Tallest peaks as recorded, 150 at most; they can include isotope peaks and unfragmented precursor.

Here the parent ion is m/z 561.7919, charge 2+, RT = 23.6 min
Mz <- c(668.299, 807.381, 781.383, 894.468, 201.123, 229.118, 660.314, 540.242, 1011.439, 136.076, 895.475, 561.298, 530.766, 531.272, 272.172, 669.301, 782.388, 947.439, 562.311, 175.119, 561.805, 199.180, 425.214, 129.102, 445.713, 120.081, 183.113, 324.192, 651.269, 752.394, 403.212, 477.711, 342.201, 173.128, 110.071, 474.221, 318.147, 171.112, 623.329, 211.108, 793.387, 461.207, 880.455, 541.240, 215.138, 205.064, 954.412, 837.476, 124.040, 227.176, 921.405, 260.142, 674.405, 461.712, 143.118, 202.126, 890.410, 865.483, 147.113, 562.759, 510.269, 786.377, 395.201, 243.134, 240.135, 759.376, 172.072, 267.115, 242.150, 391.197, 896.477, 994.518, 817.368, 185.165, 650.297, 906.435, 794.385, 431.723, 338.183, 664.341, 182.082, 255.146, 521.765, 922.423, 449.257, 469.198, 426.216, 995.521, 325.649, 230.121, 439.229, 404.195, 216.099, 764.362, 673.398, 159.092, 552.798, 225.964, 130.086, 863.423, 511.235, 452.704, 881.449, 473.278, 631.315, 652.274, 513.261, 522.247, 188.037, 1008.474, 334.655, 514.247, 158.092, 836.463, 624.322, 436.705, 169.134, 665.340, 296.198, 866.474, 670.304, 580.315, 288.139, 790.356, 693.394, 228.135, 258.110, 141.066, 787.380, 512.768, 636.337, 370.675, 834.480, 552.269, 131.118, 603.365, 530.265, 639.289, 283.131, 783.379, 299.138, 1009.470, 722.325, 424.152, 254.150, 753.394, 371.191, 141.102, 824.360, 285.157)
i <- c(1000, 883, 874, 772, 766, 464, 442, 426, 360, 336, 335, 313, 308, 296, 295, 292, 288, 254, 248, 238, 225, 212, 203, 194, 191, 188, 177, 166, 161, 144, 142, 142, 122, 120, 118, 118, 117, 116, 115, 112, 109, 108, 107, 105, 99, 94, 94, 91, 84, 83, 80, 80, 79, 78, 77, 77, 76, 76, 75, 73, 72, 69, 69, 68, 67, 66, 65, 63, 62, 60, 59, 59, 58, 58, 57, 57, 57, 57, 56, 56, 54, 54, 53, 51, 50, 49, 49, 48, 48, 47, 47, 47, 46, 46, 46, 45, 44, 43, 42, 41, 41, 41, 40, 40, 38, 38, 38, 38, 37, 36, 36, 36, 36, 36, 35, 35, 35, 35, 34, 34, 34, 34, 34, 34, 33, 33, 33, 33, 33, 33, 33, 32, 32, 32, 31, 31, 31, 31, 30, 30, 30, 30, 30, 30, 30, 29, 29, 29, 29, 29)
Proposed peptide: EVLLQDSYR - 99%
Modifications: none
Formula: C49H79N13O17
Precursor error: -2.2 ppm
Share of listed intensity explained: 43%
Neutral mass: 1121.569 Da
Residues the ladder does not order: E1-V2
Matched peaks: 175.12 = y1; 338.18 = y2; 425.21 = y3; 540.24 = y4; 668.30 = y5; 334.66 = y5^2; 781.38 = y6; 391.20 = y6^2; 894.47 = y7; 229.12 = b2; 342.20 = b3; 158.09 = y1-NH3; 651.27 = y5-NH3; 325.65 = y5-H2O^2; 764.36 = y6-NH3; 439.23 = y7-NH3^2; 211.11 = b2-H2O; 324.19 = b3-H2O; 201.12 = a2; 199.18 = internal LL-CO; 227.18 = internal LL; 242.15 = internal LQ; 136.08 = imm(Y); 202.13 = a2 13C; 230.12 = b2 13C; 426.22 = y3 13C; 541.24 = y4 13C; 652.27 = y5-NH3 13C; 669.30 = y5 13C; 670.30 = y5 13C2; 782.39 = y6 13C; 895.48 = y7 13C; 896.48 = y7 13C2
Likely co-fragmented peptide: LGM(ox)FEQMPR (2+), giving 171.11 = b2; 272.17 = y2; 318.15 = b3; 403.21 = y3; 531.27 = y4; 660.31 = y5; 807.38 = y6; 954.41 = y7; 1011.44 = y8

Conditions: Sample from Scophthalmus maximus. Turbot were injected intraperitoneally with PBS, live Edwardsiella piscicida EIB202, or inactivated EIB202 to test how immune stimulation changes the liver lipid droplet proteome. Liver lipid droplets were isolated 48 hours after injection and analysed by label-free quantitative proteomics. Experimental condition: material: liver lipid droplets; time: 48 hours post-injection; treatment: PBS injection (control). Digestion protease: trypsin. Setup: Q Exactive HF, HCD.